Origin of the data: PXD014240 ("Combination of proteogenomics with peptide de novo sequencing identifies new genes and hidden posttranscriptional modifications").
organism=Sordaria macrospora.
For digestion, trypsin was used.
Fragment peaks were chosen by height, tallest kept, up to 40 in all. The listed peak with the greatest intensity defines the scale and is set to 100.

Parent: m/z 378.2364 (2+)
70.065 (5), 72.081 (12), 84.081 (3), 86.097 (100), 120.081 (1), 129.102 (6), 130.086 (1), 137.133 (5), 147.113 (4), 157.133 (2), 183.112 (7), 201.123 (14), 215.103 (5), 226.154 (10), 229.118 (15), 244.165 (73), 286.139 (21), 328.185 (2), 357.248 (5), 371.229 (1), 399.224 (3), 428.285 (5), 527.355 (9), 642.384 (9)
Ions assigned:
147.113	y1 +K
357.248	y3 +PL
428.285	y4 +A
527.355	y5 +V
642.384	y6 +D
229.118	b2 +ID
328.185	b3 +V
399.224	b4 +A
129.102	y1-18
130.086	y1-17
201.123	a2
371.229	a4
215.103	int. DV
286.139	int. DVA
70.065	immonium P
72.081	immonium V
84.081	immonium K-17
86.097	immonium L/I
Candidates, best first:
1) IDVAPLK [80%]
2) IDVALPK [15%]
These differ by one swap of neighbours.
Observed mass: 754.458 Da